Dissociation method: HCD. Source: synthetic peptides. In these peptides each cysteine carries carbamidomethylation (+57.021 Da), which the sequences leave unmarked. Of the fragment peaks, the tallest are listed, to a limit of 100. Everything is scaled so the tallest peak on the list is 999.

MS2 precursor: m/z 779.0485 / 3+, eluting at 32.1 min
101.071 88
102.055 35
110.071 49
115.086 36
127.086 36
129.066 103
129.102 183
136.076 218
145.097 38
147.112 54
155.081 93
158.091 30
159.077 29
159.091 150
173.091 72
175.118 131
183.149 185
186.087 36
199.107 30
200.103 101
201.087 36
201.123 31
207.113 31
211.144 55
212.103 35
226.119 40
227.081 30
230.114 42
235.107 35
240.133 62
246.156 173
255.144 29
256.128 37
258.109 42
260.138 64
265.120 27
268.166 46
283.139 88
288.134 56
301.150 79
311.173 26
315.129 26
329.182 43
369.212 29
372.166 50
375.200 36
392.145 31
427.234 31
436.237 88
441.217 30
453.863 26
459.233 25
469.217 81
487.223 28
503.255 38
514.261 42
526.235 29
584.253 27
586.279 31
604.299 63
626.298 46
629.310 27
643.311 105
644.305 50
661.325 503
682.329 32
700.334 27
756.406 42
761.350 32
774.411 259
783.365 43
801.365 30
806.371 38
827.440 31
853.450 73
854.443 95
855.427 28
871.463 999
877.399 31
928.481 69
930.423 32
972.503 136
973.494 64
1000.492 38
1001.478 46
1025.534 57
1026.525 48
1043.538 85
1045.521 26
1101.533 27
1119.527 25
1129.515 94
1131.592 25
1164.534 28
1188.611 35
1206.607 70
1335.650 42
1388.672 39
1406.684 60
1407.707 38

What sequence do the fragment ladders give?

For the precursor at m/z 779.0485 in charge state 3+, the neutral mass is 2334.124 Da.

y ions: C-terminus first, starting mass water plus a proton (19.018):
y1 175.118: +156.100 = R
y2 246.156: +71.038 = A
y3 375.200: +129.044 = E
y4 503.255: +128.055 = Q
y5 604.299: +101.044 = T
y6 661.325: +57.026 = G
y7 774.411: +113.086 = L/I
y8 871.463: +97.052 = P
y9 972.503: +101.040 = T
y10 1043.538: +71.035 = A
y11 1206.607: +163.069 = Y
y12 1335.650: +129.043 = E
y13 1406.684: +71.034 = A
Last y -> MH+ (whole peptide): 928.45 = a gap that this step does not resolve

b-ion series, N-terminus onward, starting at 1.007 (a proton):
b(n) 129.066: +128.059 = a gap that fits Q, or A + G (order open)
b(n) 200.103: +71.037 = A
b(n) 301.150: +101.047 = T
b(n) 487.223: +186.073 = W
b(n) 801.365: +314.142 = a gap that fits Q + W (order open)
b(n) 1000.492: +199.127 = a gap that fits A + K (order open)
b(n) 1129.515: +129.023 = E

b 801.365 plus y 1406.684 differs from the neutral mass plus two protons by 128.09 = K

These singly charged ions give only part of the sequence: [gap 128.059]ATW[gap 314.142]KAEYATPLGTQEAR. Each L may be isoleucine.

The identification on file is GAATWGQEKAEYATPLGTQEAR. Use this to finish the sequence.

128.059: GA, 128.059 by calculation
314.142: GQE, 314.123 by calculation
Whole peptide: calculated 2334.124 Da, measured 2334.124.

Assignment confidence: 0.99
Peak assignments: y1 (175.12); y2 (246.16); y3 (375.20); y4 (503.26); y5 (604.30); y6 (661.33); y7 (774.41); y8 (871.46); y8 2+ (436.24); y9 (972.50); y10 (1043.54); y11 (1206.61); y12 (1335.65); y13 (1406.68); b2 (129.07); b3 (200.10); b4 (301.15); b5 (487.22); b8 (801.37); b10 (1000.49); b11 (1129.52); b13 2+ (682.33); y1-NH3 (158.09); y6-H2O (643.31); y6-NH3 (644.31); y7-H2O (756.41); y8-H2O (853.45); y8-NH3 (854.44); y8-H2O 2+ (427.23); y10-H2O (1025.53); y10-NH3 (1026.53); y11-H2O (1188.61); y13-H2O (1388.67); b4-H2O (283.14); b5-H2O (469.22); b6-H2O (526.24); a2 (101.07); a5 (459.23); a11 (1101.53); int(AT-CO) (145.10); int(AT-H2O) (155.08); int(GT) (159.08); int(AT) (173.09); int(PL-CO) (183.15); int(GQ) (186.09); int(TP) (199.11); int(AE) (201.09); int(YA-CO) (207.11); int(PL) (211.14); int(TQ-H2O) (212.10); int(TQ) (230.11); int(YA) (235.11); int(QE) (258.11); int(TW-CO) (260.14); int(PLG) (268.17); int(TW) (288.13); int(EKA-H2O) (311.17); int(GQE) (315.13); int(EKA) (329.18); int(TPLG) (369.21); int(WGQ) (372.17); imm(E) (102.06); imm(Y) (136.08); imm(W) (159.09)